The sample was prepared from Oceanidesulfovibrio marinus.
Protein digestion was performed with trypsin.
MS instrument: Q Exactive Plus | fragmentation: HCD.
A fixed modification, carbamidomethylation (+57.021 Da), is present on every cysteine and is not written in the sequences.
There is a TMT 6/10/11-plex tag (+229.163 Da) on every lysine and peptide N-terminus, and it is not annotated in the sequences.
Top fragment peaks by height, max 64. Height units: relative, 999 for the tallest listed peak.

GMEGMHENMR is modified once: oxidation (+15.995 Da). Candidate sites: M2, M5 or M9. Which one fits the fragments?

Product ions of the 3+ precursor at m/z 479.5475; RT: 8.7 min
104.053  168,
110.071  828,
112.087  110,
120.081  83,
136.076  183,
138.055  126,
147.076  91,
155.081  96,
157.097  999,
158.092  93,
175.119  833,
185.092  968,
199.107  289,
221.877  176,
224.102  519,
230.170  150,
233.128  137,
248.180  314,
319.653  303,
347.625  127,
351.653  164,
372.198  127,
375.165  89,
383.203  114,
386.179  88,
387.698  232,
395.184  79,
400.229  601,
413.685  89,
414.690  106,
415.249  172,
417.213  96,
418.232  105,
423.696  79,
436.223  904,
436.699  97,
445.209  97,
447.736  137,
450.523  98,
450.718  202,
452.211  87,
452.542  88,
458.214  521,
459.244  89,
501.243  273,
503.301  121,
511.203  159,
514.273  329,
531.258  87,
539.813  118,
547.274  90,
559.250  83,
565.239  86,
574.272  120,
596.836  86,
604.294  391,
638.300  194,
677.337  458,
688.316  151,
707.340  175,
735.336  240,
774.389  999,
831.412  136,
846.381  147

Localized to M9: GMEGMHENM[Oxidation]R. M9 accounts for y5++ at 351.653, b6++ at 436.699 and b5 at 735.336, which M5 cannot do. Ion(s) y5++ at 351.653, b4 at 604.294 and b5 at 735.336: match for M9, no match for M2.

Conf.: confident, 99%
Peak identities: 104.053 (imm. M), 110.071 (imm. H), 112.087 (imm. R-NH3), 158.092 (y1-NH3), 175.119 (y1), 230.170 (intact tag), 319.653 (y5-CH4SO++), 351.653 (y5++), 372.198 (y3-CH4SO), 418.232 (b2), 436.699 (b6++), 458.214 (precursor-CH4SO+++), 501.243 (y4-CH4SO), 547.274 (b3), 565.239 (y4), 604.294 (b4), 638.300 (y5-CH4SO), 707.340 (a5), 735.336 (b5)